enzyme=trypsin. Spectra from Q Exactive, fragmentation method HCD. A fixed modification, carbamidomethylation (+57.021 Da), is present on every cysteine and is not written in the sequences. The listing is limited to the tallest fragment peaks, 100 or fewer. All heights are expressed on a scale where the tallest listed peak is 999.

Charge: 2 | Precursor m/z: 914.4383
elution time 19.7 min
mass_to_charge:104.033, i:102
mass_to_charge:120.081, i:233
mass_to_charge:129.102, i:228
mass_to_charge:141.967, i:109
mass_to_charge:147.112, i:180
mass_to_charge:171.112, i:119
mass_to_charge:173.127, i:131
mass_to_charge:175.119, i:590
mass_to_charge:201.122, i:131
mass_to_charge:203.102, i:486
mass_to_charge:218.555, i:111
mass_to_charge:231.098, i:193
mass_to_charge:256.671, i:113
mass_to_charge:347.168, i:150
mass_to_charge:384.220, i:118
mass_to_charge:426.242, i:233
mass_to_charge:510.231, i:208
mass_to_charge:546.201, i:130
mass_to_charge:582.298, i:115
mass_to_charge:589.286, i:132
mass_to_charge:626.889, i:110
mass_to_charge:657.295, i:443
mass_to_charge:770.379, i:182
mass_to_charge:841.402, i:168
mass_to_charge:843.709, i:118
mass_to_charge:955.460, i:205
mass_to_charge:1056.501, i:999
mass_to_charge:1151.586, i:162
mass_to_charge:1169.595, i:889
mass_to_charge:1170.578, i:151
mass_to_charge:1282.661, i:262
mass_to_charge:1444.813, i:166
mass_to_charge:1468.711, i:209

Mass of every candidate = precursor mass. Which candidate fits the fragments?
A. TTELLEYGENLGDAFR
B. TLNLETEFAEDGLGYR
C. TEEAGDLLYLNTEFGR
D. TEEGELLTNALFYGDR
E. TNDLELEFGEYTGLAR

Final answer: D, TEEGELLTNALFYGDR.

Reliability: confident, 99%
Ions assigned: 120.081 imm. F; 175.119 y1; 203.102 a2; 231.098 b2; 347.168 y3; 510.231 y4; 546.201 b5; 657.295 y5; 770.379 y6; 955.460 y8; 1056.501 y9; 1151.586 y10-H2O; 1169.595 y10; 1282.661 y11